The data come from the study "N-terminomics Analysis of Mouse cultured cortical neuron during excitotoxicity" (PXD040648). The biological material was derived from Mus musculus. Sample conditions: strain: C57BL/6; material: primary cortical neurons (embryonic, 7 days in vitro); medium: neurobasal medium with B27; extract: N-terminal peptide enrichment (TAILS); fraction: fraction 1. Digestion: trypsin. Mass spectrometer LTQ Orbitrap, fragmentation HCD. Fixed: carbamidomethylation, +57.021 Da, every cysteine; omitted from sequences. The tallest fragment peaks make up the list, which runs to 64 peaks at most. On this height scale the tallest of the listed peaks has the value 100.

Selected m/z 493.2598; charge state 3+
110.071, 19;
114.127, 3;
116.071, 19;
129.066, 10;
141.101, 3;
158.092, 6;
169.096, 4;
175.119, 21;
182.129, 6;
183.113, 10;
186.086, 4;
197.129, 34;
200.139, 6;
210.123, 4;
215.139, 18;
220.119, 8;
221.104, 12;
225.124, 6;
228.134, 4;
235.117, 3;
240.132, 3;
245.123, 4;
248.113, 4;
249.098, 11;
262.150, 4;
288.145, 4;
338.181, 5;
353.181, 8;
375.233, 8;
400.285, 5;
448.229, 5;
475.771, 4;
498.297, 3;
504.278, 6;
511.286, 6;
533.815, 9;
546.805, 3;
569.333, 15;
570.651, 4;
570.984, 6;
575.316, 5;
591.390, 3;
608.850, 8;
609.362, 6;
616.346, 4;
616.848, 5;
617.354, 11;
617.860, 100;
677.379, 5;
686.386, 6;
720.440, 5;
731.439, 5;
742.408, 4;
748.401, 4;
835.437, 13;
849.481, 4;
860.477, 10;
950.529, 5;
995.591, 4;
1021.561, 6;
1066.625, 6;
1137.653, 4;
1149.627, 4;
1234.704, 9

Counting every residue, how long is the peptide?
13 residues.

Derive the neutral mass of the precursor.
Using (m/z − 1.00728) × 3, the mass is 1476.758 Da.

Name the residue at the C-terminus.
Residue: arginine (R).

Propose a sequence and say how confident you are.
  (+28.03)-DNAGAATEEFIK(+28.03)R (confidence 0.90)

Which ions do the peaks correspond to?
175.12 is y1, 116.07 is a1, 511.29 is y8(2+), 158.09 is y1-NH3, 1021.56 is y8, 950.53 is y7, 720.44 is y5, 575.32 is y10(2+), 1149.63 is y10, 475.77 is y7(2+), 849.48 is y6, 546.81 is y9(2+)